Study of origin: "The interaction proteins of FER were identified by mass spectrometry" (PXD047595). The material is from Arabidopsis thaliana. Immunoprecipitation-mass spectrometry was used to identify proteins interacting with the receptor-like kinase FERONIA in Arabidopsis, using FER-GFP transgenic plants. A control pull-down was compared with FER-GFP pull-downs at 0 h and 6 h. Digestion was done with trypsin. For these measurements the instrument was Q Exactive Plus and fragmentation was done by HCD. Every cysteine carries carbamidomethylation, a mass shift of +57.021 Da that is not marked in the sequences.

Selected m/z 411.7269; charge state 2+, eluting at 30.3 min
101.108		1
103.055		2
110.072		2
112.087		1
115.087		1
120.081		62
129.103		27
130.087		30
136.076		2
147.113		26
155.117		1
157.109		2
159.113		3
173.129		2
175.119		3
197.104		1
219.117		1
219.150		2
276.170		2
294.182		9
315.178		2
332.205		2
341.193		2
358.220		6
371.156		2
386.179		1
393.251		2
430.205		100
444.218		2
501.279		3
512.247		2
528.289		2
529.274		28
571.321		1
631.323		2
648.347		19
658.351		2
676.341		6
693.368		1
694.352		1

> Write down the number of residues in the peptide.
Its length is 7 residues.

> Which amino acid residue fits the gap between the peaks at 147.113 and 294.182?
Taking the difference yields 147.069, in agreement with phenylalanine (F), residue mass 147.068.

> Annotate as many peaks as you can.
y1 = 147.113, y2 = 294.182, y3 = 393.251, b3 = 315.178, b4 = 430.205, b5 = 529.274, b6 = 676.341, y1-H2O = 129.103, y1-NH3 = 130.087, y2-H2O = 276.170, b2-NH3 = 197.104, b5-NH3 = 512.247, a5 = 501.279, a6 = 648.347, Imm-K = 101.108, Imm-R-NH3 = 112.087, Imm-F = 120.081

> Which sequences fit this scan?
RGTDVFK (98%)

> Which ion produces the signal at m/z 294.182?
m/z 294.182 represents y2, namely the last 2 residues (FK), charge 1+.

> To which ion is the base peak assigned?
The ion b4 accounts for m/z 430.205: the first 4 residues (RGTD), charge 1+.